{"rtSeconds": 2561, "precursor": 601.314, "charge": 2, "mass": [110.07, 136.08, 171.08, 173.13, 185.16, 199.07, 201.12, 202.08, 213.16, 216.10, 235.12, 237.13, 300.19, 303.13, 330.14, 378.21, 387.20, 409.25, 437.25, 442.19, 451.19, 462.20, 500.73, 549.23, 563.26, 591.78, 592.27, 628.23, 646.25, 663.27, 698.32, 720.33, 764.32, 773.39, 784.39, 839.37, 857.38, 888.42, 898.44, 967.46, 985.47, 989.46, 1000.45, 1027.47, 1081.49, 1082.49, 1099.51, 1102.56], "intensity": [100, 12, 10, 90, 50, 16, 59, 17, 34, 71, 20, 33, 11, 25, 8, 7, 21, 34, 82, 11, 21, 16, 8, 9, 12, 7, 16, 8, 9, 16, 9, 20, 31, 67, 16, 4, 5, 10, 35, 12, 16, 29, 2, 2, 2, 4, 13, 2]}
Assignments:
185.16: a2
213.16: b2
387.20: y6²⁺
563.26: y4
773.39: y6
888.42: y7
989.46: y8
1102.56: y9
Proposed peptide: VLTDPIWSDR
Posterior probability: 0.99
Mods: none
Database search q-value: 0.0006
Protein: Zn-dependent hydrolase of the beta-lactamase fold-like protein (MSMEI_5488, I7FSV3)
Species: Mycolicibacterium smegmatis
Stretches of unproven order: P5-I6, W7-R10

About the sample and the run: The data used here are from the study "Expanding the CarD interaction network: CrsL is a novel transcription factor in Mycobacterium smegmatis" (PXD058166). The material is from Mycolicibacterium smegmatis. Conditions of this sample: material: cells; genotype: wild type (untagged); time: stationary phase (24 h); medium: Middlebrook 7H9 with 0.2% glycerol and 0.05% Tween 80; extract: anti-FLAG immunoprecipitation eluate. Digest: trypsin. The instrument in this experiment was Orbitrap Fusion Lumos; ions were fragmented by HCD.